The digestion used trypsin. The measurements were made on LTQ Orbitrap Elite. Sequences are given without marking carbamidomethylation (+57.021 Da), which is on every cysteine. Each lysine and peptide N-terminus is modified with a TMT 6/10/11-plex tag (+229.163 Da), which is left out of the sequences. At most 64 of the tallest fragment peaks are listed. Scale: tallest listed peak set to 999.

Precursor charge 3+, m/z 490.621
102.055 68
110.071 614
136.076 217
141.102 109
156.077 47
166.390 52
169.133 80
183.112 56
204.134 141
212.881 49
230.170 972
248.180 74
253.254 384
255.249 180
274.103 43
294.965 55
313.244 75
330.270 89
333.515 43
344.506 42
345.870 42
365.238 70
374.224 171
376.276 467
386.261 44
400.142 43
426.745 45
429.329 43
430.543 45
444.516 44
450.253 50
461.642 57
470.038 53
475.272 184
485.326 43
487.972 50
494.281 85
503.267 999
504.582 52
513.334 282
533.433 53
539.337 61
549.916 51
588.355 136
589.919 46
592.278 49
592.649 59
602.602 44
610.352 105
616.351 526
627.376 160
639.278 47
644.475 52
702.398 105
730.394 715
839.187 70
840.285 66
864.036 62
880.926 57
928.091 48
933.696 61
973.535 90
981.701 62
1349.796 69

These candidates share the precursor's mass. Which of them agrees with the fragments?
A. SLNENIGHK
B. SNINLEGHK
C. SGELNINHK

(C)
The b and y ion matches total 2 for A, 2 for B and 7 for C.

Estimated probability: 99%
Fragment ions:
102.055: E immonium
110.071: H immonium
230.170: whole tag
374.224: b2
376.276: y1
475.272: a3
503.267: b3
513.334: y2
588.355: a4
610.352: y3-NH3
616.351: b4
627.376: y3
702.398: a5
730.394: b5